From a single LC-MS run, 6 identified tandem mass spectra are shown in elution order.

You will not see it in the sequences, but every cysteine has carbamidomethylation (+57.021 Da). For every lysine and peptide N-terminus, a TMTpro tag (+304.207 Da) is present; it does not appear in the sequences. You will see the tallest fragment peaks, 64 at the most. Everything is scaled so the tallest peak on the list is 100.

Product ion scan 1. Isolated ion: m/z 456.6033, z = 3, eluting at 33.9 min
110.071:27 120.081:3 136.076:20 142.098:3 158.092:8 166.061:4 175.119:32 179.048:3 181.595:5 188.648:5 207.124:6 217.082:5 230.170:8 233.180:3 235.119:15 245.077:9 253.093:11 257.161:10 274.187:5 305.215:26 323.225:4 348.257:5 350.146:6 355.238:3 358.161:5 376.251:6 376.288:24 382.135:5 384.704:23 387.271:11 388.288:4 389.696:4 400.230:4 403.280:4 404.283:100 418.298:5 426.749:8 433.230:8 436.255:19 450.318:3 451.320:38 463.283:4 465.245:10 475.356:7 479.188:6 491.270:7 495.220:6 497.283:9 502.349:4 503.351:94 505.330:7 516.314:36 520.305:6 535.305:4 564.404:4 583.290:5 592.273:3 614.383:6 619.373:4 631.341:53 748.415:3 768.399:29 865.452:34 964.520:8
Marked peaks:
* 110.07 = Imm-H
* 158.09 = y1-NH3
* 175.12 = y1
* 207.12 = internal PH-CO
* 217.08 = internal DE-CO
* 235.12 = internal PH
* 245.08 = internal DE
* 253.09 = internal HD
* 257.16 = y2-NH3
* 274.19 = y2
* 305.22 = intact tag
* 350.15 = internal PHD
* 358.16 = internal DEI
* 376.29 = a1
* 382.14 = internal HDE
* 384.70 = y6(2+)
* 387.27 = y3
* 404.28 = b1
* 426.75 = b5(2+)
* 433.23 = y7(2+)
* 475.36 = a2
* 479.19 = internal PHDE
* 491.27 = b6(2+)
* 495.22 = internal HDEI
* 503.35 = b2
* 516.31 = y4
* 592.27 = internal PHDEI
* 631.34 = y5
* 768.40 = y6
* 865.45 = y7
* 964.52 = y8
Sequence: VVPHDEIVR (99%)
Cleavages seen: 8 of 8
Precursor neutral mass: 1366.788 Da
Residues whose order the peaks leave open: none

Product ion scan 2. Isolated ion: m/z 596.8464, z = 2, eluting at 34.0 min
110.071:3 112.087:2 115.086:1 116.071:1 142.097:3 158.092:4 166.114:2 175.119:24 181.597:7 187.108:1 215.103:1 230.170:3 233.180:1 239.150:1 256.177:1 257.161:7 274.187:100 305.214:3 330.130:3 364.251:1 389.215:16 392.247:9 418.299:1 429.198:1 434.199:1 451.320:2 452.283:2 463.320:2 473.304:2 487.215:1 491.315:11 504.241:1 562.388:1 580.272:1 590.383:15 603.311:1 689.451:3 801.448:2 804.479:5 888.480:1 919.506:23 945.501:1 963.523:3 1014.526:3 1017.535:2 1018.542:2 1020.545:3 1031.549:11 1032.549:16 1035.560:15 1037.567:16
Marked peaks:
* 112.09 = Imm-R-NH3
* 158.09 = y1-NH3
* 175.12 = y1
* 187.11 = internal VD-CO
* 215.10 = internal VD
* 256.18 = y2-H2O
* 257.16 = y2-NH3
* 274.19 = y2
* 305.21 = intact tag
* 330.13 = internal VDD
* 364.25 = a1
* 389.22 = y3
* 392.25 = b1
* 429.20 = internal VVDD
* 463.32 = a2
* 473.30 = b2-H2O
* 487.22 = y4-NH3
* 491.32 = b2
* 504.24 = y4
* 562.39 = a3
* 590.38 = b3
* 603.31 = y5
* 689.45 = b4
* 801.45 = y7
* 804.48 = b5
* 919.51 = b6
Sequence: SVVVDDVR (99%)
Cleavages seen: 7 of 7
Precursor neutral mass: 1191.678 Da
Residues whose order the peaks leave open: none

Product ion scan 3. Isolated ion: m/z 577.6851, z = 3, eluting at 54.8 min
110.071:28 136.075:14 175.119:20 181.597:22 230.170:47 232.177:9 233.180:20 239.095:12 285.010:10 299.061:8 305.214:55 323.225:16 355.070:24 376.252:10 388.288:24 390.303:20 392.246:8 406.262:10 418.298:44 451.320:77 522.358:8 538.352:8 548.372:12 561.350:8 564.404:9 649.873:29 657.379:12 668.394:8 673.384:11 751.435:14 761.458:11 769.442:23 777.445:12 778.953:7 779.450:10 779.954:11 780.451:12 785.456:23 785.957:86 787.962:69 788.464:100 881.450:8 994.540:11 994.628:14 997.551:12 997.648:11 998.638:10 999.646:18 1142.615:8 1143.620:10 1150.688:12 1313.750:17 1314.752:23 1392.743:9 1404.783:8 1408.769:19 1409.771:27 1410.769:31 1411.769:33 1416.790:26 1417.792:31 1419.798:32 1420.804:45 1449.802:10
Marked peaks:
* 136.08 = Imm-Y
* 305.21 = intact tag
* 390.30 = a1
* 418.30 = b1
* 451.32 = y1
* 657.38 = y9(2+)
* 668.39 = b3
* 751.44 = b4-H2O
* 761.46 = y4-NH3
* 769.44 = b4
* 1150.69 = y8
* 1313.75 = y9
* 1314.75 = y9+i
Sequence: IYSTLAGNRK (99%)
Cleavages seen: 5 of 9
Precursor neutral mass: 1730.033 Da
Residues whose order the peaks leave open: L5-R9

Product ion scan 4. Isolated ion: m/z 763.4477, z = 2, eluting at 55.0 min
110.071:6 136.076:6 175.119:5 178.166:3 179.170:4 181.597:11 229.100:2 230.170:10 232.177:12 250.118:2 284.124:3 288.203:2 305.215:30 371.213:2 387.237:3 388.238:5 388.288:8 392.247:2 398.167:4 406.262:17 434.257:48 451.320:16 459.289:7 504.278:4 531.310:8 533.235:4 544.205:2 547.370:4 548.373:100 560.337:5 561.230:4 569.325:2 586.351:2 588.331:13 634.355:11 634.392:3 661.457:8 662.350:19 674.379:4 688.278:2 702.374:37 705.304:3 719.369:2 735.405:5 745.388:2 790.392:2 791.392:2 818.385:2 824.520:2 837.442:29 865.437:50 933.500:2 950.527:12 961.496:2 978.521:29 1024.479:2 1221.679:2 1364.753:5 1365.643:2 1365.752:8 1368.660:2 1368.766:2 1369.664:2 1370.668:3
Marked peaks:
* 136.08 = Imm-Y
* 305.22 = intact tag
* 451.32 = y1
* 459.29 = b2
* 548.37 = y2
* 560.34 = a3
* 588.33 = b3
* 661.46 = y3
* 674.38 = a4
* 702.37 = b4
* 824.52 = y4
* 837.44 = a5
* 865.44 = b5
* 950.53 = a6
* 961.50 = b6-NH3
* 978.52 = b6
Sequence: PGENYLPK (85%)
Cleavages seen: 6 of 7
Precursor neutral mass: 1524.881 Da
Residues whose order the peaks leave open: P1-G2

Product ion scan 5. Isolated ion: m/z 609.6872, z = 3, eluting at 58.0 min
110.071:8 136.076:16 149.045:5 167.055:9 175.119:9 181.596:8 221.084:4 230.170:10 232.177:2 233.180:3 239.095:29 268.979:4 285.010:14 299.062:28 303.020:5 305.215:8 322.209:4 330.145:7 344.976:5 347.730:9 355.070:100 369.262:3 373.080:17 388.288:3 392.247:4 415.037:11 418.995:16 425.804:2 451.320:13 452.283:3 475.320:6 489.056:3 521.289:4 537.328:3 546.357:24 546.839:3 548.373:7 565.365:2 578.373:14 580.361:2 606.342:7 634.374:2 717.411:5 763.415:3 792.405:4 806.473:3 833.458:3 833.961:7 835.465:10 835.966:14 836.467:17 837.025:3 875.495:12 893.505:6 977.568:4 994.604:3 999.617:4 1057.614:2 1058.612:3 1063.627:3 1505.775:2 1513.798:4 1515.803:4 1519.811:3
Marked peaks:
* 175.12 = y1
* 305.22 = intact tag
* 347.73 = y3(2+)
* 392.25 = b1
* 546.84 = y7(2+)
* 606.34 = b3
* 792.41 = b5
Sequence: SVDEGLLDSKR (90%)
Cleavages seen: 6 of 10
Precursor neutral mass: 1826.040 Da
Residues whose order the peaks leave open: V2-D3, L6-D8, S9-K10

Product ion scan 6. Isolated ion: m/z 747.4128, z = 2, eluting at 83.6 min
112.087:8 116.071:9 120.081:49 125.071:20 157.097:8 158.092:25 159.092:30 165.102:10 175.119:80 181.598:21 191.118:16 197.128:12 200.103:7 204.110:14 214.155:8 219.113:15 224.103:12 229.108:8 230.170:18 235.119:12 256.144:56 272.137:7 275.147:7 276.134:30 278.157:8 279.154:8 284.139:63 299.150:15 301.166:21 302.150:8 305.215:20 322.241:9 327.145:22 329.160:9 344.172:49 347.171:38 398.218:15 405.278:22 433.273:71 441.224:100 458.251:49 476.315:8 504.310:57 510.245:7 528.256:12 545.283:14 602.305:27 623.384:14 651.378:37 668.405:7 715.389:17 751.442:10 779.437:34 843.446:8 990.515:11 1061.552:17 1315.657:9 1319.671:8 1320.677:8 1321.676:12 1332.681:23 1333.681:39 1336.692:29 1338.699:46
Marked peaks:
* 112.09 = Imm-R-NH3
* 120.08 = Imm-F
* 158.09 = y1-NH3
* 159.09 = Imm-W
* 175.12 = y1
* 191.12 = internal AF-CO
* 219.11 = internal AF
* 256.14 = internal PW-CO
* 276.13 = internal FQ
* 284.14 = internal PW
* 305.22 = intact tag
* 344.17 = y2-NH3
* 347.17 = internal AFQ
* 405.28 = a1
* 433.27 = b1
* 441.22 = y3-NH3
* 458.25 = y3
* 476.32 = a2
* 504.31 = b2
* 528.26 = y4-NH3
* 545.28 = y4
* 602.31 = y5
* 623.38 = a3
* 651.38 = b3
* 715.39 = y6
* 751.44 = a4
* 779.44 = b4
* 843.45 = y7
* 990.52 = y8
* 1061.55 = y9
Sequence: QAFQIGSPWR (99%)
Cleavages seen: 8 of 9
Precursor neutral mass: 1492.811 Da
Residues whose order the peaks leave open: P8-W9

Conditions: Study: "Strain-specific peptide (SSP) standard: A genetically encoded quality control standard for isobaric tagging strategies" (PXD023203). The material is from Mus musculus. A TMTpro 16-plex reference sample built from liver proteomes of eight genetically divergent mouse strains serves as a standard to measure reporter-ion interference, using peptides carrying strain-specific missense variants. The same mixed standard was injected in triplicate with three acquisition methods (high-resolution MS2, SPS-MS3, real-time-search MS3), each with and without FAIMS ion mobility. Recorded for this sample: material: liver; mixed channels: liver from 8 mouse strains (129S1/SvImJ, A/J, C57BL/6J, CAST/EiJ, NOD/ShiLtJ, NZO/HlLtJ, PWK/PhJ, WSB/EiJ). Protease for the digest: trypsin. Mass spectrometer Orbitrap Eclipse, fragmentation HCD.